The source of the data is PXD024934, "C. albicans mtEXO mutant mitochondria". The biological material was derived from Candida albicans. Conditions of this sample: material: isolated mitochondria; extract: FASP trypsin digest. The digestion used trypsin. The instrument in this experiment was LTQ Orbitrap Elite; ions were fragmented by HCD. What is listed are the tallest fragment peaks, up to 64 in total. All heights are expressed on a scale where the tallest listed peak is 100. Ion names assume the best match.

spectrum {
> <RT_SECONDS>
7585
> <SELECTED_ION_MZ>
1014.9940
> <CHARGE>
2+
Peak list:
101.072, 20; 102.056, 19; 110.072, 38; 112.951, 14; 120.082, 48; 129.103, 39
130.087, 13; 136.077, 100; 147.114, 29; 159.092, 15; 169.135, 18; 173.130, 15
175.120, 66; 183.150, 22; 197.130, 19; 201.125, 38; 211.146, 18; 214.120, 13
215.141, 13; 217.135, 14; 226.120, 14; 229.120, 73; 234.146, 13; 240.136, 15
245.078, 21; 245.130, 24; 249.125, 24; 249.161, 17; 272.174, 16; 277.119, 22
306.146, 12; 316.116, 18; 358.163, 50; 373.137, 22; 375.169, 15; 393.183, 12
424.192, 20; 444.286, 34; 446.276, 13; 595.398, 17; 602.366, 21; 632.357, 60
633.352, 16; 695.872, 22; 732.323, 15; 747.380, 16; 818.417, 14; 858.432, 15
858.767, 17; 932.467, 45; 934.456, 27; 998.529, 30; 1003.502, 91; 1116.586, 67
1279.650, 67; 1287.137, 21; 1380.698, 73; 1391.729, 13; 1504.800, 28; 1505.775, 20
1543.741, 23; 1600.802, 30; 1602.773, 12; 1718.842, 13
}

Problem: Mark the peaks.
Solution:
E immonium	102.056
Y immonium	136.077
W immonium	159.092
y1	175.120
a2	201.125
b2	229.120
internal DE	245.078
internal DEA	316.116
b3	358.163
internal DEAG	373.137
y4	446.276
y5	632.357
b7-H2O	732.323
y6	747.380
y7	818.417
y8	932.467
y9	1003.502
y10	1116.586
y11	1279.650
y12	1380.698
y14	1600.802

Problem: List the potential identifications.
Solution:
- LDEAGYTYIANADWSALR: 99%

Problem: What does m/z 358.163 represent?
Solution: The ion at m/z 358.163 is b3, corresponding to the first 3 residues (LDE), charge 1+.

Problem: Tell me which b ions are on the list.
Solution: b2 and b3.

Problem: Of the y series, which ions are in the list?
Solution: y1, y4, y5, y6, y7, y8, y9, y10, y11, y12 and y14.

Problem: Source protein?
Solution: RNA-binding protein RMD9, mitochondrial (RMD9, Q5A2V2), residues 498 to 515.